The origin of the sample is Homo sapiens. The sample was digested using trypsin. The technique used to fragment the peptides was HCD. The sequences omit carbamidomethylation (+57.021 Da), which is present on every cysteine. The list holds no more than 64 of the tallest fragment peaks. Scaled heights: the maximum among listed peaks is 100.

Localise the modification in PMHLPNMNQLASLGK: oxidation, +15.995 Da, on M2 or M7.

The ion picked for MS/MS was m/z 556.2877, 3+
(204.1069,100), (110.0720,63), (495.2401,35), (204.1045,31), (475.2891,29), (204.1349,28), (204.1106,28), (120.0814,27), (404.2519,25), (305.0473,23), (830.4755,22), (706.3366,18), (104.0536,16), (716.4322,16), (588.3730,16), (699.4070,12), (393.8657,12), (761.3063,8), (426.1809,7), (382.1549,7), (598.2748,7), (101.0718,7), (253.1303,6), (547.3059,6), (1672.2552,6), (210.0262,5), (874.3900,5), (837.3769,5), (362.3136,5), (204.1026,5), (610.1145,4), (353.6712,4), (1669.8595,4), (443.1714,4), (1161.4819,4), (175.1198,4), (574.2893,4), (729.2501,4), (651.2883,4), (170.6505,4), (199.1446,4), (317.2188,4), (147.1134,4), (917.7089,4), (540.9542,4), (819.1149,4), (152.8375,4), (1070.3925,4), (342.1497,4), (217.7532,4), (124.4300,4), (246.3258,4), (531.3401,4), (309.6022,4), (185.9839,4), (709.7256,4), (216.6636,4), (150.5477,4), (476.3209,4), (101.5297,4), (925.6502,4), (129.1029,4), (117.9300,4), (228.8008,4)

M2 carries the modification: PM[Oxidation]HLPNMNQLASLGK. For b3 at 382.1549, b4 at 495.2401 and b6 at 706.3366, M2 gives a match and placement on M7 gives none.

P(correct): 99%
Explained peaks:
| m/z | ion |
|---|---|
| 147.1134 | y1 |
| 204.1349 | y2 |
| 317.2188 | y3 |
| 404.2519 | y4 |
| 475.2891 | y5 |
| 588.3730 | y6 |
| 716.4322 | y7 |
| 830.4755 | y8 |
| 382.1549 | b3 |
| 495.2401 | b4 |
| 706.3366 | b6 |
| 353.6712 | b6²⁺ |
| 837.3769 | b7 |
| 129.1029 | y1-H2O |
| 699.4070 | y7-NH3 |
| 101.0718 | Imm-Q |
| 104.0536 | Imm-M |
| 110.0720 | Imm-H |